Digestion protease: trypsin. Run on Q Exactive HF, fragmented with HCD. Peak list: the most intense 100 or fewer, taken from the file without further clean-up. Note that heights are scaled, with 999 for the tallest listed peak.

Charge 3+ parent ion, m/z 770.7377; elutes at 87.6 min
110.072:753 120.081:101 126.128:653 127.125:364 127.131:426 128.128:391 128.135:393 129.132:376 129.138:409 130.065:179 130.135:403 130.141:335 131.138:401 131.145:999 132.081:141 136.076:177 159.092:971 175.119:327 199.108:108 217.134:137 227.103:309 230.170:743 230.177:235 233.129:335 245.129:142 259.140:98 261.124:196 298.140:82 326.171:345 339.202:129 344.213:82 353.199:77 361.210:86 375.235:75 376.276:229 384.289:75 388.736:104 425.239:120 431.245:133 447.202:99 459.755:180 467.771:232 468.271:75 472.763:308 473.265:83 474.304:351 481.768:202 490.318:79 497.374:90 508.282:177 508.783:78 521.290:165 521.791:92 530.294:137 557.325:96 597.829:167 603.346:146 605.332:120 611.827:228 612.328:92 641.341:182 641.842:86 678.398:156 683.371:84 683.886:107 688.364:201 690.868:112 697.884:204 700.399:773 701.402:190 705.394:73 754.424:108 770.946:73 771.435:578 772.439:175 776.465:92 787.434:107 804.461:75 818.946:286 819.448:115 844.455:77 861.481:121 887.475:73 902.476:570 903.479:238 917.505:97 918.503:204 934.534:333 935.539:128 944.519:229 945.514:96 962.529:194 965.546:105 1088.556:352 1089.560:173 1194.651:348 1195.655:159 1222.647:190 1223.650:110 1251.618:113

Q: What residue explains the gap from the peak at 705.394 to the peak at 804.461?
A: Gap: 99.067 | Match: valine (V) | Residue mass: 99.068

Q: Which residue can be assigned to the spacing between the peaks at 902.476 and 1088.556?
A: Observed difference: 186.080. Matching residue: tryptophan (W). Residue mass: 186.079.

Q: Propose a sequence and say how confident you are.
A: (+229.16)-RSTMVGTPYWMAPEVVTR
Estimated probability: 0.99

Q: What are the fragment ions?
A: 126.128 reporter ion | 127.125 reporter ion | 127.131 reporter ion | 128.128 reporter ion | 128.135 reporter ion | 129.132 reporter ion | 129.138 reporter ion | 130.135 reporter ion | 130.141 reporter ion | 131.138 reporter ion | 131.145 reporter ion | 136.076 imm. Y | 159.092 imm. W | 175.119 y1 | 199.108 internal TP | 227.103 internal PE | 230.170 intact tag | 233.129 internal PY-CO | 259.140 y2-NH3 | 261.124 internal PY | 298.140 internal APE | 326.171 internal PEV | 353.199 b4^2 | 375.235 y3 | 425.239 internal PEVV | 431.245 b6^2 | 447.202 internal PYW | 472.763 b7-H2O^2 | 473.265 b7-H2O^2 iso1 | 474.304 y4 | 481.768 b7^2 | 521.290 b8-H2O^2 | 521.791 b8-H2O^2 iso1 | 530.294 b8^2 | 557.325 b3-NH3 | 603.346 y5 | 611.827 b9^2 | 612.328 b9^2 iso1 | 683.371 y6-NH3 | 688.364 b4-NH3 | 700.399 y6 | 701.402 y6 iso1 | 705.394 b4 | 776.465 a5 | 787.434 b5-NH3 | 804.461 b5 | 844.455 b6-NH3 | 861.481 b6 | 902.476 y8 | 903.479 y8 iso1 | 934.534 a7 | 935.539 a7 iso1 | 944.519 b7-H2O | 945.514 b7-H2O iso1 | 962.529 b7 | 1088.556 y9 | 1089.560 y9 iso1 | 1194.651 a9 | 1195.655 a9 iso1 | 1222.647 b9 | 1223.650 b9 iso1 | 1251.618 y10

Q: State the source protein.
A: Serine/threonine-protein kinase PAK 1 (PAK1, Q13153), residues 421 to 438; it is shared, with other genes numbering 2.

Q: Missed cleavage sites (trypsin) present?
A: Yes; the enzyme missed 1, after R1.

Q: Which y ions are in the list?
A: y1, y3, y4, y5, y6, y8, y9 and y10.

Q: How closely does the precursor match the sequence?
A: m/z calculated: 770.7361. Resulting error: +2.1 ppm.